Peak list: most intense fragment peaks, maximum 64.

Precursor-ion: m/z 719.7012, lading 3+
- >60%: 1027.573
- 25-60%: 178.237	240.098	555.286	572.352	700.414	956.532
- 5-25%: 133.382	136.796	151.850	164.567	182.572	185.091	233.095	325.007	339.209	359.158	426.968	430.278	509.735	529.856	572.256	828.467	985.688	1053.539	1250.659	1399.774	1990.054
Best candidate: EQQQMMQIIAQQQAAALAR (90%)
Elemental formula: C89H153N29O29S2 | Calculated mass: 2156.0830 Da | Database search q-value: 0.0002 | Measured neutral mass: 2156.082 Da
Peak identities:
y4: 430.278
y6: 572.352
y7: 700.414
y8: 828.467
y9: 956.532
y10: 1027.573
b2-18: 240.098

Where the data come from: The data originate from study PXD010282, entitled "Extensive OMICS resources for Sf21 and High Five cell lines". The study covers Spodoptera frugiperda and Trichoplusia ni. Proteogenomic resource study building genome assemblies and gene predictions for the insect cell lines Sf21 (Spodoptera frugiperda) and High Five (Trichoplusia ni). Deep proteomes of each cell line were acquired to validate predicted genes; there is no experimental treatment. Experimental condition: strain: High Five; material: cells; extract: tryptic peptides, high pH reversed-phase prefractionated; method: MaxQuant Andromeda peak list, HCD FTMS. Protease: trypsin. The peak lists were processed by MaxQuant, which moves fragments of known charge to their 1+ m/z.